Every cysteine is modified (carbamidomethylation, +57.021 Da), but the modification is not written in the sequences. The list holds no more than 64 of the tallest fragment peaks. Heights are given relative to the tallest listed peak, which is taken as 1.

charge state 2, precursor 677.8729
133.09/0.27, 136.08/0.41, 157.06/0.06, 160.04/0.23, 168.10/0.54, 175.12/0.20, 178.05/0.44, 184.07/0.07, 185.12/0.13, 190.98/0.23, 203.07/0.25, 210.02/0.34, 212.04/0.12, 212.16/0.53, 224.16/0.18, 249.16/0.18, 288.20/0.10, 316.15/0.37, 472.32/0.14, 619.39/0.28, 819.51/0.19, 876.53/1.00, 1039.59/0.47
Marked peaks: y1 +R = 175.12, y2 +L = 288.20, y4 +AL = 472.32, y5 +F = 619.39, y7 +SL = 819.51, y8 +G = 876.53, y9 +Y = 1039.59, b2 +SD = 203.07, b3 +L = 316.15, imm(Y) = 136.08
Likeliest peptide: SDLYGSLFALLR - confident, 99%
Modified residues: none; Theoretical neutral mass: 1353.7293 Da; Precursor error: +1.5 ppm; Intensity explained: 51%; Bond coverage: 8 of 11; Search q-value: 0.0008; Precursor neutral mass: 1353.731 Da; Residues whose order the peaks leave open: S1-D2, S6-L7, A9-L10

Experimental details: Taxonomy: Macrostomum lignano. Sample details: strain: DV1; material: adhesive footprints. Proteins were subjected to digestion with trypsin. Acquisition details: instrument Q Exactive, fragmentation HCD.